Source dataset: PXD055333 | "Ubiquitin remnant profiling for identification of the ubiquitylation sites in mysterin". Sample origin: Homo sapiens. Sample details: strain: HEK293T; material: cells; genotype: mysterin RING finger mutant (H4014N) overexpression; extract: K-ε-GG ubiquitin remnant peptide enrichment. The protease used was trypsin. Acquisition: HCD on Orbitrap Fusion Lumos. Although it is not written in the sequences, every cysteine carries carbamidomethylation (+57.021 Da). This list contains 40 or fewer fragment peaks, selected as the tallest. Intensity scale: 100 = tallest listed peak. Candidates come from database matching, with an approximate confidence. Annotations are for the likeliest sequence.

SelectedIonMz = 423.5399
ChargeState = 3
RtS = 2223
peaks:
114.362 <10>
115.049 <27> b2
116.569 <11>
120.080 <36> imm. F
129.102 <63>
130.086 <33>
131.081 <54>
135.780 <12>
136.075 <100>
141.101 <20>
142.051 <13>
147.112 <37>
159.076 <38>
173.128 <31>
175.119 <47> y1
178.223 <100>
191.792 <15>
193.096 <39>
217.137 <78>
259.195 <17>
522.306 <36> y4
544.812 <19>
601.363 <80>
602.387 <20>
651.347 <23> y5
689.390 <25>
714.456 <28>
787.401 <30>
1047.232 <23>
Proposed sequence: GGNM(ox)K(gg)EVFTR
Probability: 0.90
Formula: C52H85N17O18S; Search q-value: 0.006; Protein match: Creatine kinase B-type (CKB, P12277); Protein positions: 243-252; Protein's organism: Homo sapiens; Observed mass: 1267.598 Da